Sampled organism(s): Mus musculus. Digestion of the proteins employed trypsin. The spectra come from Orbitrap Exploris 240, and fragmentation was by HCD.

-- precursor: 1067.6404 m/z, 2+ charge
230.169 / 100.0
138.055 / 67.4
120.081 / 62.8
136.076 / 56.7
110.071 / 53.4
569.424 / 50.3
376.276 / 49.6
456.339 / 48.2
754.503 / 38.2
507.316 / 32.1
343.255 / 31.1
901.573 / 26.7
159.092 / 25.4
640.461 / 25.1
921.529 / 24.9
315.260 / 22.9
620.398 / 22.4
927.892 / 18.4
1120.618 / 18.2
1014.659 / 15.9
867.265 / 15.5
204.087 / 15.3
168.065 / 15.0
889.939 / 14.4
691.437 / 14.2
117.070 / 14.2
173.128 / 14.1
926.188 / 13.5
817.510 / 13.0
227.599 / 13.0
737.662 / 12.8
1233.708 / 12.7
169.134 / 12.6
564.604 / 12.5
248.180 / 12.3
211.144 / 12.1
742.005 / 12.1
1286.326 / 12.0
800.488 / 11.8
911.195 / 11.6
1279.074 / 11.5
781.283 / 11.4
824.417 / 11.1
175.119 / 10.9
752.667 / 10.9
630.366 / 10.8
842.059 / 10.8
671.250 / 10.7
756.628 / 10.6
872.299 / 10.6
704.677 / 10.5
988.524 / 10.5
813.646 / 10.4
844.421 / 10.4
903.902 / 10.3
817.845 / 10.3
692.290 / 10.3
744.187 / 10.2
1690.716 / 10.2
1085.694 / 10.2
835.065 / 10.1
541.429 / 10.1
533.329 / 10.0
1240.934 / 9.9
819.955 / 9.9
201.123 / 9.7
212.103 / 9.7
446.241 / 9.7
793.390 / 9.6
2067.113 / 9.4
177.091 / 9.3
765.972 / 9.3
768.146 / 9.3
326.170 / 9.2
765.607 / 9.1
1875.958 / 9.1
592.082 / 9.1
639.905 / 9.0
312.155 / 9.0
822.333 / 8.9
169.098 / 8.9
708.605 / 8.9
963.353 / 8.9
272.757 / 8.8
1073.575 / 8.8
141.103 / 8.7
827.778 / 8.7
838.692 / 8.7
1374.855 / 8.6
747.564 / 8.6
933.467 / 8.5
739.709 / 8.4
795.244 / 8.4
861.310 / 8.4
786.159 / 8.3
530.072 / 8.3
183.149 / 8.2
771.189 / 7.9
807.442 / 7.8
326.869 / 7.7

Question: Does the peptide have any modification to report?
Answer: Yes, namely a TMT 6/10/11-plex tag on the N-terminus and a TMT 6/10/11-plex tag on K15.

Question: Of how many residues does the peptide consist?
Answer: 15 residues.

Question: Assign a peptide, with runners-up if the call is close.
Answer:
1) (+229.16)-ILLANFLAQTEALMK(+229.16): 0.99

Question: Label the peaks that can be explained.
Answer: 120.081 F immonium | 230.169 tag ion | 315.260 a1 | 343.255 b1 | 376.276 y1 | 446.241 internal-LANF | 456.339 b2 | 507.316 y2 | 541.429 a3 | 569.424 b3 | 620.398 y3 | 640.461 b4 | 691.437 y4 | 754.503 b5 | 901.573 b6 | 921.529 y6 | 1014.659 b7 | 1085.694 b8 | 1120.618 y8 | 1233.708 y9

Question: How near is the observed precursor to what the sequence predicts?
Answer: The mass error is +1.2 ppm, as the calculated m/z is 1067.6391.